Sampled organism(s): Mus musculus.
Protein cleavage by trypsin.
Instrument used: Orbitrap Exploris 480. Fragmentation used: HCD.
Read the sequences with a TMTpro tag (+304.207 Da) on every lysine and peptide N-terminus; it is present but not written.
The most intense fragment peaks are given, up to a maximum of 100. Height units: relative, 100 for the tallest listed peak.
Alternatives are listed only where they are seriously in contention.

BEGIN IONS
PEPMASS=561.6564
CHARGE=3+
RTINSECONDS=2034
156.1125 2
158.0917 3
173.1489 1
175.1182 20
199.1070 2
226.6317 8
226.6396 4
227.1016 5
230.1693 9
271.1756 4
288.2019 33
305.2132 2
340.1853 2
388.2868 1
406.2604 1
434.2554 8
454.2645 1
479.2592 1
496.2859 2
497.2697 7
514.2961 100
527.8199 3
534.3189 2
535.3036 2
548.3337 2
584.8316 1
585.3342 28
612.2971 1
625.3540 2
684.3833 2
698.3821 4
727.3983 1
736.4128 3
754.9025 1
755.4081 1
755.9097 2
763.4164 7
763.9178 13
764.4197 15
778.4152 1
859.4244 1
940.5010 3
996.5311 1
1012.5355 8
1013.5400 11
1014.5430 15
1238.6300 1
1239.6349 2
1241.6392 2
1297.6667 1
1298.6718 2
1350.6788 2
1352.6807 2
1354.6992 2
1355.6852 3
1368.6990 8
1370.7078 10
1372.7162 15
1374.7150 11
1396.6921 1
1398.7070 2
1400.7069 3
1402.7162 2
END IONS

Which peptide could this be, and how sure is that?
{"ETSKDPELR": "99%"}

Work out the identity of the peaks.
158.0917 (y1-NH3); 175.1182 (y1); 199.1070 (PE-CO internal); 227.1016 (PE internal); 271.1756 (y2-NH3); 288.2019 (y2); 305.2132 (tag ion); 340.1853 (PEL internal); 406.2604 (a1); 434.2554 (b1); 496.2859 (y4-H2O); 497.2697 (y4-NH3); 514.2961 (y4); 527.8199 (b4++); 535.3036 (b2); 548.3337 (KD internal); 585.3342 (b5++); 612.2971 (y5-NH3); 625.3540 (y8++); 698.3821 (b7++); 736.4128 (TSKD internal)

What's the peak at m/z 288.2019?
The annotation at m/z 288.2019 is y2, which stands for the last 2 residues (LR), charge 1+.

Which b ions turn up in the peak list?
b1, b2, b4, b5 and b7.